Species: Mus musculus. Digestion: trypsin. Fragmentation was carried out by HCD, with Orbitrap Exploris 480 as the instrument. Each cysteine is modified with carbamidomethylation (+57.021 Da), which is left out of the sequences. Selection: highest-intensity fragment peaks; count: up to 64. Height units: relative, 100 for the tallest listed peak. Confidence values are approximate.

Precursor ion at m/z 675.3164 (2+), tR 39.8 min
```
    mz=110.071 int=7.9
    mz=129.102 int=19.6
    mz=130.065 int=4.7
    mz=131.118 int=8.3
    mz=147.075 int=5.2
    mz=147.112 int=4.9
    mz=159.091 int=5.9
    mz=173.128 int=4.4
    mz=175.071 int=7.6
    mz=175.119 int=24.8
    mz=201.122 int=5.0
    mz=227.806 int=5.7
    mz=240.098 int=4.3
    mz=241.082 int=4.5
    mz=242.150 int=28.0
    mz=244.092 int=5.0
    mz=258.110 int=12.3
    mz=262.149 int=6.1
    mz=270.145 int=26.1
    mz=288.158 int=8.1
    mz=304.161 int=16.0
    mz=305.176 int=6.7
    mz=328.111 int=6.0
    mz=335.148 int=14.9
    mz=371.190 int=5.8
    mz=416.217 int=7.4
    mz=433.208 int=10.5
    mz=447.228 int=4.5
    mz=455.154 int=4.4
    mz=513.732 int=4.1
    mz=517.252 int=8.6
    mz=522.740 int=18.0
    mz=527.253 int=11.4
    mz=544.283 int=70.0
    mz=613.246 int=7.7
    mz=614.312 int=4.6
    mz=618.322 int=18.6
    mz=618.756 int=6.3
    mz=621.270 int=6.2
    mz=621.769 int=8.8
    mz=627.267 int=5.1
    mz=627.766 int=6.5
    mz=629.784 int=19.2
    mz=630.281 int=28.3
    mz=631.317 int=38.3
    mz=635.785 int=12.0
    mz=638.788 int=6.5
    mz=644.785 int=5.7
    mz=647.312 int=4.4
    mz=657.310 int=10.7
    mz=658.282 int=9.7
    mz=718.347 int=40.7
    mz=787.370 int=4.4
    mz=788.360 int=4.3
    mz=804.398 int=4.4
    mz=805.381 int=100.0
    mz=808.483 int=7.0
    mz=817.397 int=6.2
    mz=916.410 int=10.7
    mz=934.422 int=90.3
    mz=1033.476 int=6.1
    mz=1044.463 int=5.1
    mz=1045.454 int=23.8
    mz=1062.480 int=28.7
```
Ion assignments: y1 +R = 175.119 | y2 +S = 262.149 | y4 +GQ = 447.228 | y5 +P = 544.283 | y6 +S = 631.317 | y7 +S = 718.347 | y8 +S = 805.381 | y9 +E = 934.422 | y10 +Q = 1062.480 | b2 +SS = 175.071 | b3 +L = 288.158 | b4 +Q = 416.217 | y8-18 = 787.370 | y8-17 = 788.360 | y9-18 = 916.410 | y10-18 = 1044.463 | y10-17 = 1045.454 | y10-18(2+) = 522.740 | b3-18 = 270.145 | b5-18 = 527.253 | a2 = 147.075 | int SL-28 = 173.128 | int SL = 201.122 | int QE-18 = 240.098 | int LQ = 242.150 | int QE = 258.110 | int LQE = 371.190
Matches:
#1 SSLQESSSPGQSR	0.99
Theoretical neutral mass: 1348.6219 Da
Mass error: -2.7 ppm
Share of listed intensity explained: 65%
Backbone bonds with an ion: 10 of 12
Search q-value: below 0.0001
Source protein: TATA element modulatory factor (Tmf1, B9EKI3)
Location: 131-143
Protein's organism: Mus musculus